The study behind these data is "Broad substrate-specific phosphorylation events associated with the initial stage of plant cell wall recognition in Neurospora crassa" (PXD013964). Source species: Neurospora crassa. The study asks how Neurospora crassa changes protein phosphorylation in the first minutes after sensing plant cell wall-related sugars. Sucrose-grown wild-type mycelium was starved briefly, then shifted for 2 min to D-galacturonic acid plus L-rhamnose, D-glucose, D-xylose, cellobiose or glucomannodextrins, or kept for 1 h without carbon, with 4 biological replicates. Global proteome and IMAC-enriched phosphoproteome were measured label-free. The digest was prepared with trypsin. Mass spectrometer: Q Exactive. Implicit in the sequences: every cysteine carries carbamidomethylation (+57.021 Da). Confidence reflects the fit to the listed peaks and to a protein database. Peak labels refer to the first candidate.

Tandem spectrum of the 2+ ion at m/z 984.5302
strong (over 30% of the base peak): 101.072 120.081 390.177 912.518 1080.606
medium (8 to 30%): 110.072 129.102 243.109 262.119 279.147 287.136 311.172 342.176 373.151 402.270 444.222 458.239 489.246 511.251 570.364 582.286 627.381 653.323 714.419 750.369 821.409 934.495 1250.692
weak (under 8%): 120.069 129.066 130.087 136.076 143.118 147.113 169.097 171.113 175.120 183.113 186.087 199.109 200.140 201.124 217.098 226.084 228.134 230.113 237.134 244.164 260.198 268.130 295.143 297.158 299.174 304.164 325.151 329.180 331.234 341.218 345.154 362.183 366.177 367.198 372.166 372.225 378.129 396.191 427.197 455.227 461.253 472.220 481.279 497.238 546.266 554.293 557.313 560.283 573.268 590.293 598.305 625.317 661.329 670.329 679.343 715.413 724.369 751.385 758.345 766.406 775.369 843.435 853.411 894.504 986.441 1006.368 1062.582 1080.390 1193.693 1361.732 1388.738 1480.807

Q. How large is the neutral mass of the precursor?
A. First m/z − 1.00728, then × 2: 1967.046 Da.

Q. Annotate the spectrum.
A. 147.113 -> y1 +K, 260.198 -> y2 +L, 331.234 -> y3 +A, 402.270 -> y4 +A, 570.364 -> y6 +PA, 627.381 -> y7 +G, 714.419 -> y8 +S, 912.518 -> y10 +PT, 1080.606 -> y12 +PA, 1193.693 -> y13 +L, 1250.692 -> y14 +G, 262.119 -> b2 +FN, 390.177 -> b3 +Q, 489.246 -> b4 +V, 590.293 -> b5 +T, 775.369 -> b7 +QG, 129.102 -> y1-H2O, 130.087 -> y1-NH3, 894.504 -> y10-H2O, 1062.582 -> y12-H2O, 1361.732 -> y15-NH3, 372.166 -> b3-H2O, 373.151 -> b3-NH3, 472.220 -> b4-NH3, 573.268 -> b5-NH3, 758.345 -> b7-NH3, 362.183 -> a3, 461.253 -> a4, 143.118 -> int GL-CO, 169.097 -> int PA, 171.113 -> int GL, 183.113 -> int VT-H2O, 186.087 -> int QG, 199.109 -> int PT, 200.140 -> int QV-CO, 201.124 -> int VT, 228.134 -> int QV, 230.113 -> int TQ, 243.109 -> int NQ, 287.136 -> int TQG, 297.158 -> int GPAA, 299.174 -> int QGL, 311.172 -> int PAAA, 329.180 -> int QVT, 342.176 -> int NQV, 367.198 -> int PAPT, 511.251 -> int PAPTSG, 101.072 -> imm. Q, 120.081 -> imm. F

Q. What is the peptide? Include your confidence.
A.
- FNQVTQGLPAPTSGPAAALK (99%)

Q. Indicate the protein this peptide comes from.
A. Large ribosomal subunit protein uL3m (mrpl9, Q1K8T6), residues 79 to 98.

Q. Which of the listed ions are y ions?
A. y1, y2, y3, y4, y6, y7, y8, y10, y12, y13 and y14.